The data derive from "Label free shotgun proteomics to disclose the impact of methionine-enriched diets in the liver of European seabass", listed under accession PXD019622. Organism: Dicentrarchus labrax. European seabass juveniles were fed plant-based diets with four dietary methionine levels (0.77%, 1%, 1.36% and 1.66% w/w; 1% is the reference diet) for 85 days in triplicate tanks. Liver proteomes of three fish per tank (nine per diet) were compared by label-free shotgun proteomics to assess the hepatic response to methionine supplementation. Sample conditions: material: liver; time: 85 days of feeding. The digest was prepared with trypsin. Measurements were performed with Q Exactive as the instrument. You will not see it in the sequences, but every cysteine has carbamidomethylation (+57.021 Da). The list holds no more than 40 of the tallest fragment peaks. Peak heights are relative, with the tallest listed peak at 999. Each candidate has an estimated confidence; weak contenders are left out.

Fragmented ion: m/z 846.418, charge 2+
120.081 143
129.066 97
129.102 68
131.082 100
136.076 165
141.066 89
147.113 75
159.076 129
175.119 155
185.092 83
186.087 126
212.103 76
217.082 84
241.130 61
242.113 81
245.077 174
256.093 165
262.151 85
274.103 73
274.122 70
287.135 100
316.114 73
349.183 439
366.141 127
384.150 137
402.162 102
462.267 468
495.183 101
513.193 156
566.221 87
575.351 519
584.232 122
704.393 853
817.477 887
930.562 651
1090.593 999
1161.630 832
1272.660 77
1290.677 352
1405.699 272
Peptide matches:
  GAGTDEACLIEILSSR, probability 99%
PTMs: only the fixed ones
Matched intensity: 89%
Observed mass: 1690.821 Da
Fragment assignments: 129.066 = b2; 131.082 = internal-GT-CO; 141.066 = internal-GT-H2O; 159.076 = internal-GT; 175.119 = y1; 186.087 = b3; 217.082 = internal-TD; 245.077 = internal-DE; 256.093 = internal-GTD-H2O; 262.151 = y2; 274.103 = internal-GTD; 274.122 = internal-CL; 287.135 = b4; 316.114 = internal-DEA; 349.183 = y3; 384.150 = b5-H2O; 402.162 = b5; 462.267 = y4; 513.193 = b6-H2O; 575.351 = y5; 584.232 = b7-H2O; 704.393 = y6; 817.477 = y7; 930.562 = y8; 1090.593 = y9; 1161.630 = y10; 1272.660 = y11-H2O; 1290.677 = y11; 1405.699 = y12